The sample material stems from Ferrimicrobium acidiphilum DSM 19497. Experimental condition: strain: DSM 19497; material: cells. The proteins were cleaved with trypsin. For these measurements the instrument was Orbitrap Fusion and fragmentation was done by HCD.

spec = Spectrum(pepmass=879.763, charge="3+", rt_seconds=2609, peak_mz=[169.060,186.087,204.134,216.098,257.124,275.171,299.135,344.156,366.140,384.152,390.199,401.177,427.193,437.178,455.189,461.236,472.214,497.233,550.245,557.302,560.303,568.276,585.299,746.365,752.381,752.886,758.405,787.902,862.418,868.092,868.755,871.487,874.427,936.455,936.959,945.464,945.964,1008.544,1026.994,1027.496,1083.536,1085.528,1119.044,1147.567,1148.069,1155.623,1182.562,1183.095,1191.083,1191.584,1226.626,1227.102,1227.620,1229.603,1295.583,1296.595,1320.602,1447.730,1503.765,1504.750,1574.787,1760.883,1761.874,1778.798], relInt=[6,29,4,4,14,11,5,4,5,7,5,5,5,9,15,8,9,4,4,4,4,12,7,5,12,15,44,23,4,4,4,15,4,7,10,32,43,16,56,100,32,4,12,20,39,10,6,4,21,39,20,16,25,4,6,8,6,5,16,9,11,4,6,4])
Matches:
* ANASGALYEWAGGYAFHLPTVADAGK - 0.99
Mods: none | Explained intensity: 82% | Protein match: Uncharacterized protein (FEAC_09450, A0A0D8FVC6) | Order not fixed by the main ion series: A1-N2, G12-A15, P19-T20, G25-K26
Labelled peaks: 169.060 b2-17, 186.087 b2, 204.134 y2, 216.098 int(ASG), 257.124 b3, 275.171 y3, 344.156 b4, 384.152 b5-17, 390.199 y4, 401.177 b5, 455.189 b6-17, 461.236 y5, 472.214 b6, 557.302 a7, 560.303 y6, 568.276 b7-17, 585.299 b7, 752.381 y15^2, 752.886 y15^2 iso1, 758.405 y8, 787.902 y16^2, 871.487 y9, 936.455 y18-18^2, 936.959 y18-18^2 iso1, 945.464 y18^2, 945.964 y18^2 iso1, 1008.544 y10, 1026.994 y19^2, 1027.496 y19^2 iso1, 1083.536 y20^2, 1119.044 y21^2, 1147.567 y22^2, 1148.069 y22^2 iso1, 1155.623 y11, 1182.562 y23-17^2, 1191.083 y23^2, 1191.584 y23^2 iso1, 1503.765 y15, 1574.787 y16, 1760.883 y17, 1761.874 y17 iso1